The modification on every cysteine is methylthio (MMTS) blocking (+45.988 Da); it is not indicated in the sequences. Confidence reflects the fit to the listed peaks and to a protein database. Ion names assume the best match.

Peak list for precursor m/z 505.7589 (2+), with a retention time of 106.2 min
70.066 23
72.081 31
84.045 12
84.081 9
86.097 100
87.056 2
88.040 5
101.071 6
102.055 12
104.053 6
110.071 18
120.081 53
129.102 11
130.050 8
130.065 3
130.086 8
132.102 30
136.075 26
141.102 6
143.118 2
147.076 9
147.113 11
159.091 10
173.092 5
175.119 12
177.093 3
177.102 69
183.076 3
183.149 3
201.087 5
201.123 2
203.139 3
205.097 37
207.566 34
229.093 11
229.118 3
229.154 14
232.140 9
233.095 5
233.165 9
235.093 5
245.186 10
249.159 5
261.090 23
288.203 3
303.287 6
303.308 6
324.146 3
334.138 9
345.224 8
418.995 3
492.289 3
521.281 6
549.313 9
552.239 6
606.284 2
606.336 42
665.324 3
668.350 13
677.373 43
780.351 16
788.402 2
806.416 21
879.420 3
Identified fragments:
175.119	y1 +R
232.140	y2 +G
345.224	y3 +L
492.289	y4 +F
549.313	y5 +G
606.336	y6 +G
677.373	y7 +A
806.416	y8 +E
205.097	b2 +GF
334.138	b3 +E
788.402	y8-18
177.102	a2
173.092	int. EA-28
183.076	int. EA-18
201.087	int. EA
84.045	imm. E-18
86.097	imm. L/I
102.055	imm. E
120.081	imm. F
Plausible peptides:
1. GFEAGGFLGR (fairly high)
Modifications: none | Molecular formula: C46H67N13O13 | Error: +5.1 ppm | Intensity explained: 52% | Cleavages seen: 8 of 9 | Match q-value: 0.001 | Organism: Mus musculus | Order not fixed by the main ion series: G1-F2

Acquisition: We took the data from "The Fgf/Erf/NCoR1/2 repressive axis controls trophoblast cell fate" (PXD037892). Origin (species): Mus musculus. Protease: trypsin. Acquired with HCD fragmentation.